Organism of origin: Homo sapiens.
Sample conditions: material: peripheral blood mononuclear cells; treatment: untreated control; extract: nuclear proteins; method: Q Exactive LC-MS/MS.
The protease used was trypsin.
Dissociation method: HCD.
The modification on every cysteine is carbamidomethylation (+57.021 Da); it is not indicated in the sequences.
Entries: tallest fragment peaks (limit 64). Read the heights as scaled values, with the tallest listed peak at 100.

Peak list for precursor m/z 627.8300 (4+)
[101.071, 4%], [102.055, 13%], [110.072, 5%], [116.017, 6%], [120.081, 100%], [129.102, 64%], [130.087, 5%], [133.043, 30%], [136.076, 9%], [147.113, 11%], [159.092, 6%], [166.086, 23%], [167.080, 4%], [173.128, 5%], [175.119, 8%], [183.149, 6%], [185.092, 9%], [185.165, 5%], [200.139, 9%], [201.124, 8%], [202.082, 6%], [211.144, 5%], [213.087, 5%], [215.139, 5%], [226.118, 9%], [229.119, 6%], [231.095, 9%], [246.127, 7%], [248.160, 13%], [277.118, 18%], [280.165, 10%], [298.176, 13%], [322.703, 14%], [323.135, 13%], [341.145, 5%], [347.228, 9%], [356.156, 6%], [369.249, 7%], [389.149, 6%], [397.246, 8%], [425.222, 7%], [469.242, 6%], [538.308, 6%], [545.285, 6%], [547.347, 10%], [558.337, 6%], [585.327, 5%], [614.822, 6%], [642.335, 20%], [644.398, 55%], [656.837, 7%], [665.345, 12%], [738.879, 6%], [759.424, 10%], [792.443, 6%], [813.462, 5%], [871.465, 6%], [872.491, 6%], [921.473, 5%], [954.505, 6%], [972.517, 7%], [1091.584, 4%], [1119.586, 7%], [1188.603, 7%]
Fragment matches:
- 147.113: y1+
- 248.160: y2+
- 347.228: y3+
- 547.347: y5+
- 644.398: y6+
- 322.703: y6++
- 759.424: y7+
- 614.822: b10++
- 665.345: b11++
- 738.879: b12++
- 129.102: y1-H2O+
- 130.087: y1-NH3+
- 341.145: b3-NH3+
- 656.837: b11-NH3++
- 202.082: a2+
- 280.165: PSL-H2O internal
- 298.176: PSL internal
- 389.149: CLD internal
- 397.246: PSLV internal
- 102.055: imm. E
- 120.081: imm. F
- 133.043: imm. C(cam)
Proposed sequence: DNKPLVERFETFCLDPSLVTK
P(correct): 90%
Chemical formula: C112H178N28O35S
Cleavages seen: 9 of 20
Precursor neutral mass: 2507.291 Da
Order taken from the database: D1-E10, C13-L14, S17-L18